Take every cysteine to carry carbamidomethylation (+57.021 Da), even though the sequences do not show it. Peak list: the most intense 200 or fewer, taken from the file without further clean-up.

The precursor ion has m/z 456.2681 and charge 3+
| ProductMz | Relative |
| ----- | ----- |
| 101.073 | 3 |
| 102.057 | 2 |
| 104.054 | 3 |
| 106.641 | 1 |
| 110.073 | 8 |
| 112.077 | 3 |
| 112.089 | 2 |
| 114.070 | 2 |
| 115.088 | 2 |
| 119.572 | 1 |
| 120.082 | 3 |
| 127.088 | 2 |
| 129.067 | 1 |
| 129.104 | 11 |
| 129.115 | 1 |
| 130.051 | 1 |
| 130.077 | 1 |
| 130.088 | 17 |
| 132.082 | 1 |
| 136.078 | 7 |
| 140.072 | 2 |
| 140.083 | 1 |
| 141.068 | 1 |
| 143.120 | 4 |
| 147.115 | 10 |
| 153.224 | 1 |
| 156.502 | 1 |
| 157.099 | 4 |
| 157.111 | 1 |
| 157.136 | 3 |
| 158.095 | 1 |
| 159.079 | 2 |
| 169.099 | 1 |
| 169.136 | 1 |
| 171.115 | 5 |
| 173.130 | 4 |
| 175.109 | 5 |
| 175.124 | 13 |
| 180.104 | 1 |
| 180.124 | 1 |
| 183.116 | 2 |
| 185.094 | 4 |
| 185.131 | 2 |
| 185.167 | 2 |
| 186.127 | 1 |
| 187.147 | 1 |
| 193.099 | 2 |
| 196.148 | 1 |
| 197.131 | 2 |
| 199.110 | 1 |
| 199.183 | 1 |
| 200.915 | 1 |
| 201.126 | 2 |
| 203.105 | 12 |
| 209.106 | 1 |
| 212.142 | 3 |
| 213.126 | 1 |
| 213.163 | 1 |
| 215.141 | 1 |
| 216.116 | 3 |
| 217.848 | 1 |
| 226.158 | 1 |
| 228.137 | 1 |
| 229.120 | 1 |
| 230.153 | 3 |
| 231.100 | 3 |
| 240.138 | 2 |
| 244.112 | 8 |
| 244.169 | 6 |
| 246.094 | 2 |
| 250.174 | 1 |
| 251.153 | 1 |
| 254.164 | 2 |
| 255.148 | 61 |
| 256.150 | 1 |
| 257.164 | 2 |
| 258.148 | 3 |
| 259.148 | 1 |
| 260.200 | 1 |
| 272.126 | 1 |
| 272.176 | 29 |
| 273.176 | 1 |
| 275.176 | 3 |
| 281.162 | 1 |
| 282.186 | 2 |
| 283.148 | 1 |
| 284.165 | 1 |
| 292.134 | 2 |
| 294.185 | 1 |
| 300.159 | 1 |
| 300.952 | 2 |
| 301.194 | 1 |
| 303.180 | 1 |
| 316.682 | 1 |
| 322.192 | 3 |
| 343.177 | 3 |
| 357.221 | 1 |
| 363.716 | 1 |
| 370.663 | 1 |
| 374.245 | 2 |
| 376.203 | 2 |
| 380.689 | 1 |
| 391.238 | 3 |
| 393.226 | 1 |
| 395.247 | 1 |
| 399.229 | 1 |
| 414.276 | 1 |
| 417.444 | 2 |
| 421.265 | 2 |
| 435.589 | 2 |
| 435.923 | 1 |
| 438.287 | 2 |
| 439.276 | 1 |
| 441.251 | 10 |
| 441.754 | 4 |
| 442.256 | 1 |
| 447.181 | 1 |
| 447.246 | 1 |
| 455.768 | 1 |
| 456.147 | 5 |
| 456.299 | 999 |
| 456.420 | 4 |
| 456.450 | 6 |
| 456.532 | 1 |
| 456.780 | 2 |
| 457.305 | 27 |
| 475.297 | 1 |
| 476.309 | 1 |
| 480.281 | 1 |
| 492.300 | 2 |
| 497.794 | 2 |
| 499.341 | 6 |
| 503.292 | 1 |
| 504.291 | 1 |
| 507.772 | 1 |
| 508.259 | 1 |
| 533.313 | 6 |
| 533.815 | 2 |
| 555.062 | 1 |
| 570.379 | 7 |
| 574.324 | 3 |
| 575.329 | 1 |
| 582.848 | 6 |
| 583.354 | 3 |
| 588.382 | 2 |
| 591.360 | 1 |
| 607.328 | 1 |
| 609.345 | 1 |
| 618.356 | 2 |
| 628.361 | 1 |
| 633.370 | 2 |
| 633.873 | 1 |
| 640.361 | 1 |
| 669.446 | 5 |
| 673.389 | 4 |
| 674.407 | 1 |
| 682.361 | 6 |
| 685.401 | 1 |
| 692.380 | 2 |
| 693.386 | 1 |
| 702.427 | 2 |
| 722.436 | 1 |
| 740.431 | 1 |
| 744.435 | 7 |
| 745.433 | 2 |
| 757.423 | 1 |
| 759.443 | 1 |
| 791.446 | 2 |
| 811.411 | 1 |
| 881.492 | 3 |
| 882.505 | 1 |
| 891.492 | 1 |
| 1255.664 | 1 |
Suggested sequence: TTVALHAVAEVQK (very strong, 99%)
Elemental formula: C60H103N17O19
Mass error: +15.2 ppm
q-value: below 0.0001
Source protein: Protein RecA (recA, A0AAW8R8I8)
Protein positions: 72-84
Neutral mass: 1365.782 Da
Stretches of unproven order: A7-V8
Matched peaks:
130.088: y1-NH3
203.105: b2
129.104: y1-H2O
147.115: y1
441.251: y8++
110.073: immonium H
744.435: y7
533.313: y10++
582.848: y11++
175.109: a2
185.094: b2-H2O
441.754: y8++ M+1
583.354: y11++ M+1
574.324: y5
881.492: y8
101.073: immonium Q
258.148: y2-NH3
275.176: y2
322.192: internal-ALH
497.794: y9++
633.370: y12++
374.245: y3
745.433: y7 M+1
102.057: immonium E
257.164: y2-H2O
533.815: y10++ M+1
300.159: internal-VAE
442.256: y8++ M+2
503.292: y4
393.226: internal-ALHA
575.329: y5 M+1
357.221: y3-NH3
633.873: y12++ M+1
399.229: internal-VAEV
363.716: y7-H2O++
303.180: b6-H2O++
259.148: y2-NH3 M+1
284.165: b3-H2O

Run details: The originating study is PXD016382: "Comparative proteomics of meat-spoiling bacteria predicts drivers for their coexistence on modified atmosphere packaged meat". Sample details: material: bacterial cells; medium: meat simulation medium; time: exponential growth phase. The protease here was trypsin. Setup: Q Exactive HF-X, HCD.